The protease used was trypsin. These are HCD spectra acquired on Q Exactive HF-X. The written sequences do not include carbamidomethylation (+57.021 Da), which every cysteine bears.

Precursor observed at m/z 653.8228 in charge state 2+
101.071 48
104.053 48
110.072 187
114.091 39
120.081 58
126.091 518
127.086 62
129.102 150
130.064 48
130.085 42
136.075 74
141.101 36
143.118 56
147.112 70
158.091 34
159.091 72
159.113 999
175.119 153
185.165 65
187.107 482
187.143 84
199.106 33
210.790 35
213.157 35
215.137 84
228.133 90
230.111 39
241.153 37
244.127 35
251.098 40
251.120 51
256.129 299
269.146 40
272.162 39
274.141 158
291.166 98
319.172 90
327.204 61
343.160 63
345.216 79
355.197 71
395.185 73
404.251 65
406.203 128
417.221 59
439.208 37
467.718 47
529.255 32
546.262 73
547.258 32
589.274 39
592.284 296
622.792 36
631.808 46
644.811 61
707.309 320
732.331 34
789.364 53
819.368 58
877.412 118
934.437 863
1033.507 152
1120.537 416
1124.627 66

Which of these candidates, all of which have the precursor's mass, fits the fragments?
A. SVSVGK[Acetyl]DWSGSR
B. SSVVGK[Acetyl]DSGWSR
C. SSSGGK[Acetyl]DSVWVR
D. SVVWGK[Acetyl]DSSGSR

Selected: A, SVSVGK[Acetyl]DWSGSR.

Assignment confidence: 99%
What each peak is:
- a2, 159.113
- y8, 934.437
- Imm-K(ac)-17, 126.091
- b2, 187.107
- y10, 1120.537
- y6, 707.309
- b3-18, 256.129
- y5, 592.284
- b3, 274.141
- y1, 175.119
- y9, 1033.507
- y4, 406.203
- y7, 877.412
- y3, 319.172
- internal GK[Acetyl], 228.133
- Imm-W, 159.091
- b4-18, 355.197
- internal GK[Acetyl]D, 343.160
- internal VGK[Acetyl], 327.204
- precursor-18^2, 644.811
- Imm-K(ac), 143.118
- y8^2, 467.718
- y7^2, 439.208
- internal SVG, 244.127
- y1-17, 158.091